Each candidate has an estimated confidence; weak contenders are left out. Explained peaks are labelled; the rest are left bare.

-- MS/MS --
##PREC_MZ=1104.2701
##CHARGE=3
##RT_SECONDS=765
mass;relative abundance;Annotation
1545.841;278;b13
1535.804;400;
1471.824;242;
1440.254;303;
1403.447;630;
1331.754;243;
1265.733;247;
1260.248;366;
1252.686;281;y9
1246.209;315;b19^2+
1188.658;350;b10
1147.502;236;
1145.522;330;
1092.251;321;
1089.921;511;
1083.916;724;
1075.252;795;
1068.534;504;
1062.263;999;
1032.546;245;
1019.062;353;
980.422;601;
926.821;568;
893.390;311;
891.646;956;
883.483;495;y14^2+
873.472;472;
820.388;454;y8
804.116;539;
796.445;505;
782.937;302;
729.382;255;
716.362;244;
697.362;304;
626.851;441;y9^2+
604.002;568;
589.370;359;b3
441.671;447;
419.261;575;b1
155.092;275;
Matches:
#1 [TMTpro]-NIGIGGSDLGPLM[Oxidation]VTEALK[TMTpro]PYSSGGPR, 0.55
#2 [TMTpro]-NIGIGGSDLGP[Oxidation]LMVTEALK[TMTpro]PYSSGGPR, 0.05
The fragments leave the site open.
Observed mass: 3309.788 Da

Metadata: Sample origin: Homo sapiens. Sample conditions: run type: fraction series; material: spinal cord tissue; extract: high-pH reversed-phase peptide fraction; fraction: 25. The peptides come from proteins digested with trypsin. MS/MS on Orbitrap Astral, fragmentation by HCD.